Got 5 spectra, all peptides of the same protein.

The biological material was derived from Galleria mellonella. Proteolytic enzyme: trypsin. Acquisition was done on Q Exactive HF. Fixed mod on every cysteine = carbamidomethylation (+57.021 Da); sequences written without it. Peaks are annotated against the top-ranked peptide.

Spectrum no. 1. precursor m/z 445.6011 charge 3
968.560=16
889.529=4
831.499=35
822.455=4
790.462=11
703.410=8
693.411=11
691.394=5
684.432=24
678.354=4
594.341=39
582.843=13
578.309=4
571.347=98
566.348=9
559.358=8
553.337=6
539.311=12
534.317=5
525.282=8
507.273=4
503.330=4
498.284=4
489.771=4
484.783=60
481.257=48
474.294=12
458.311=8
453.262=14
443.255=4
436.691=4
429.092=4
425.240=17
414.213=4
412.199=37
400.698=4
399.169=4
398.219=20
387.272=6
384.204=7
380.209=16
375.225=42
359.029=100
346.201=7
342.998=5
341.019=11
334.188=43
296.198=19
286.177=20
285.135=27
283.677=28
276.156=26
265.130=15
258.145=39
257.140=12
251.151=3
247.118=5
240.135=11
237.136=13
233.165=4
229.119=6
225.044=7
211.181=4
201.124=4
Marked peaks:
276.156: y2 +EK
375.225: y3 +V
474.294: y4 +V
571.347: y5 +P
286.177: y5++
684.432: y6 +I
831.499: y7 +F
968.560: y8 +H
484.783: y8++
534.317: y9++ +V
582.843: y10++ +P
258.145: y2-H2O
553.337: y5-H2O
296.198: internal PVV
334.188: internal PVH
384.204: internal VHF
398.219: internal HFI
425.240: internal PVVE
481.257: internal PVHF
594.341: internal PVHFI
691.394: internal PVHFIP
Interpretation: GLPVHFIPVVEK - 99%

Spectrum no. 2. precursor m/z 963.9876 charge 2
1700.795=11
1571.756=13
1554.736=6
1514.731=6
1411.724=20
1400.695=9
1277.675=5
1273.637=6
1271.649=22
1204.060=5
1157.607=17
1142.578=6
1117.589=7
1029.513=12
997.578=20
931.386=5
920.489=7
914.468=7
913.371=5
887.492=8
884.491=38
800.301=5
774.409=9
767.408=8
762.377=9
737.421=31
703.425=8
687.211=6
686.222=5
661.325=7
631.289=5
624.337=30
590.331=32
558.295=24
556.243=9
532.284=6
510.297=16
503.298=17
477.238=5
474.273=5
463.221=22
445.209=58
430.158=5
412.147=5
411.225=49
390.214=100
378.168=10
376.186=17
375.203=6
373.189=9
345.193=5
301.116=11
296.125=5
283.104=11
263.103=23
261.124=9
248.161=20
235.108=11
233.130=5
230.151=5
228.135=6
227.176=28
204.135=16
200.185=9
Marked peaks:
248.161: y2 +TK
411.225: y3 +Y
510.297: y4 +V
624.337: y5 +N
737.421: y6 +L
884.491: y7 +F
997.578: y8 +L
1157.607: y9 +C
1271.649: y10 +N
1400.695: y11 +E
1514.731: y12 +N
1571.756: y13 +G
1700.795: y14 +E
227.176: b2 +LI
230.151: y2-H2O
1554.736: y13-NH3
913.371: b8-NH3
283.104: internal EGN-H2O
301.116: internal EGN
375.203: internal FLN
430.158: internal EGNE
474.273: internal FLNV
Interpretation: LIEGNENCLFLNVYTK - 99%

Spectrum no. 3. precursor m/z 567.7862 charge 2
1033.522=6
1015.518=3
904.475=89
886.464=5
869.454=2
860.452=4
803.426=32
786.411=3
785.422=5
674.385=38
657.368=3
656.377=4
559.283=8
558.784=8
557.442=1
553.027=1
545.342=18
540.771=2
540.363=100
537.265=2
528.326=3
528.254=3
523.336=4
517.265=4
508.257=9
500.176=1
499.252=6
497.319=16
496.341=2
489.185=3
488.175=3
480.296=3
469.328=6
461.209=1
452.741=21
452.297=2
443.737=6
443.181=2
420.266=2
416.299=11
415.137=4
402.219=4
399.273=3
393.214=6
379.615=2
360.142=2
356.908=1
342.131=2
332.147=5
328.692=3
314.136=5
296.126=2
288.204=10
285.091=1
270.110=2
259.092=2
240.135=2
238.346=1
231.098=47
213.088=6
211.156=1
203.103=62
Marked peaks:
288.204: y2 +LR
416.299: y3 +K
545.342: y4 +E
674.385: y5 +E
803.426: y6 +E
402.219: y6++
904.475: y7 +T
452.741: y7++
1033.522: y8 +E
517.265: y8++
231.098: b2 +TE
332.147: b3 +T
399.273: y3-NH3
656.377: y5-H2O
328.692: y5-H2O++
785.422: y6-H2O
393.214: y6-H2O++
886.464: y7-H2O
443.737: y7-H2O++
508.257: y8-H2O++
213.088: b2-H2O
314.136: b3-H2O
443.181: b4-H2O
203.103: a2
558.784: parent-H2O++
259.092: internal EE
342.131: internal ETE-H2O
360.142: internal ETE
489.185: internal ETEE
559.283: parent-H2O++ isotope
Interpretation: TETEEEKLR - 99%

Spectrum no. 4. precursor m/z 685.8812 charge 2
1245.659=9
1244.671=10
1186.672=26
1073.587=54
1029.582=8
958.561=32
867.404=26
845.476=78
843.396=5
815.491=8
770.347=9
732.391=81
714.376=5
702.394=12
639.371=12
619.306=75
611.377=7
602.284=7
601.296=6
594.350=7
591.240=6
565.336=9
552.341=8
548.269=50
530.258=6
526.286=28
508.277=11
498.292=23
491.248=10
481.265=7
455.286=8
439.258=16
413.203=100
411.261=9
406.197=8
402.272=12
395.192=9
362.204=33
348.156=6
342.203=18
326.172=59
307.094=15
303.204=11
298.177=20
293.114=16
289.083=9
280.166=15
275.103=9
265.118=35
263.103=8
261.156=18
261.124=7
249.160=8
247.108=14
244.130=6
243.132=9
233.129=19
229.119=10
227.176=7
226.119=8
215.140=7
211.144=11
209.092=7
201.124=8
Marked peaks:
261.156: y2 +NK
362.204: y3 +T
491.248: y4 +E
548.269: y5 +G
619.306: y6 +A
732.391: y7 +L
845.476: y8 +L
958.561: y9 +I
1073.587: y10 +D
1186.672: y11 +L
298.177: b3 +SPL
413.203: b4 +D
526.286: b5 +I
639.371: b6 +L
244.130: y2-NH3
530.258: y5-H2O
601.296: y6-H2O
602.284: y6-NH3
714.376: y7-H2O
280.166: b3-H2O
395.192: b4-H2O
508.277: b5-H2O
498.292: a5
611.377: a6
201.124: internal LD-CO
211.144: internal PL
227.176: internal IL
229.119: internal LD
326.172: internal PLD
342.203: internal LDI
439.258: internal PLDI
455.286: internal LDIL
552.341: internal PLDIL
Interpretation: SPLDILLAGETNK - 99%

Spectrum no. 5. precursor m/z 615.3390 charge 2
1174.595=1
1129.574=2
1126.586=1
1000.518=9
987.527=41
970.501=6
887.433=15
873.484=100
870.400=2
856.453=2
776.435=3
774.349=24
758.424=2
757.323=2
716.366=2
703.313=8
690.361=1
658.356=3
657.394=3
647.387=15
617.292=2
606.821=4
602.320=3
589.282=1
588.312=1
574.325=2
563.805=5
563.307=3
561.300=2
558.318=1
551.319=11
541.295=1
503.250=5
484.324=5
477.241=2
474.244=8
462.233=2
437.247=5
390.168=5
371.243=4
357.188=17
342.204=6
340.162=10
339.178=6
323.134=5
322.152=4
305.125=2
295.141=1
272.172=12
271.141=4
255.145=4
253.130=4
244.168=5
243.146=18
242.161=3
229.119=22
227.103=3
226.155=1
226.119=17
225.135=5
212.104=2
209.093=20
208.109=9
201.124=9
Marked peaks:
272.172: y2 +PR
371.243: y3 +V
484.324: y4 +L
647.387: y5 +Y
776.435: y6 +E
873.484: y7 +P
437.247: y7++
987.527: y8 +N
558.318: y9++ +K
243.146: b2 +NK
357.188: b3 +N
255.145: y2-NH3
758.424: y6-H2O
856.453: y7-NH3
970.501: y8-NH3
225.135: b2-H2O
226.119: b2-NH3
339.178: b3-H2O
340.162: b3-NH3
606.821: parent-NH3++
209.093: internal PE-H2O
212.104: internal NP
227.103: internal PE
390.168: internal PEY
503.250: internal PEYL
602.320: internal PEYLV
Interpretation: NKNPEYLVPR - 99%
Probably mixed in: VEIIANDQGNR, 2+, precursor 614.82. Ions: b2 229.119, b3 342.204, y4 474.244, y6 703.313, y7 774.349, y8 887.433, y9 1000.518

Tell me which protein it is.
Carboxylic ester hydrolase (LOC113510374, A0ABM3MJ07).

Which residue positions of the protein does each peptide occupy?
LIEGNENCLFLNVYTK (101-116), TETEEEKLR (292-300), GLPVHFIPVVEK (301-312), SPLDILLAGETNK (324-336), NKNPEYLVPR (363-372).

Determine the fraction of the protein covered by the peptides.
Residue count: 60 covered of 561 total (11%).